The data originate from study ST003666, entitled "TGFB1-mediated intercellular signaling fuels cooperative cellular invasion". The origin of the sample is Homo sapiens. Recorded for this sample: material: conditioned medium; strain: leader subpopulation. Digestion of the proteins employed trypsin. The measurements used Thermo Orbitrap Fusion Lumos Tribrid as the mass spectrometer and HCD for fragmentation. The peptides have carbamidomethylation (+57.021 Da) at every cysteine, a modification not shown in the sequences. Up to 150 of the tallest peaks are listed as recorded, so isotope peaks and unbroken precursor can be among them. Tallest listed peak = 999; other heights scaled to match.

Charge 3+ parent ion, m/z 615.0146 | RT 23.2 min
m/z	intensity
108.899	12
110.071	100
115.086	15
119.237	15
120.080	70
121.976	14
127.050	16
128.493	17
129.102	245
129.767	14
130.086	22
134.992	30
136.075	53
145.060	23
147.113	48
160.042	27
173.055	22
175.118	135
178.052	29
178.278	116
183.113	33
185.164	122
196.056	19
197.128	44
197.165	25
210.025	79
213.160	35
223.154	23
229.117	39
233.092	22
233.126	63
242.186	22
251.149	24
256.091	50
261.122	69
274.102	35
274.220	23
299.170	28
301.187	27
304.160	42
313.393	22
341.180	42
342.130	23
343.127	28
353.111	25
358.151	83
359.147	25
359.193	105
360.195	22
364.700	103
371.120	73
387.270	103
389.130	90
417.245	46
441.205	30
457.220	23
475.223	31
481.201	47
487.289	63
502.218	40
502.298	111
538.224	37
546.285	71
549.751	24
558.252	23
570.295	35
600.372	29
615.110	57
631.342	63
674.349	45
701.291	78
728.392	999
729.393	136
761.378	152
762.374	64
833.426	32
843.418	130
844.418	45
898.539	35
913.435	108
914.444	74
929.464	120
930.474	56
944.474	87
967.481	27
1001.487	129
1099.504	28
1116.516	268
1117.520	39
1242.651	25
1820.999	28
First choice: KIPYVDTQGQLIKPDK (probable)
Chemical formula: C84H139N21O25
Calculated mass: 1842.0251 Da
Intensity explained: 14%
Backbone bonds with an ion: 8 of 15
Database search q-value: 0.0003
Protein match: UDP-N-acetylhexosamine pyrophosphorylase (UAP1, Q16222)
Location: 357-372
Protein's organism: Homo sapiens
Stretches of unproven order: K1-I2, P3-Y4, D6-Q8, G9-L11, P14-D15
Ion assignments: y1-H2O at 129.102, b4 at 502.298, y3 at 359.193, y4 at 487.289, imm Y at 136.075, y1 at 147.113, y3-H2O at 341.180, y8 at 898.539, y5 at 600.372, b5²⁺ at 301.187, y1-NH3 at 130.086, b2 at 242.186, y3 13C at 360.195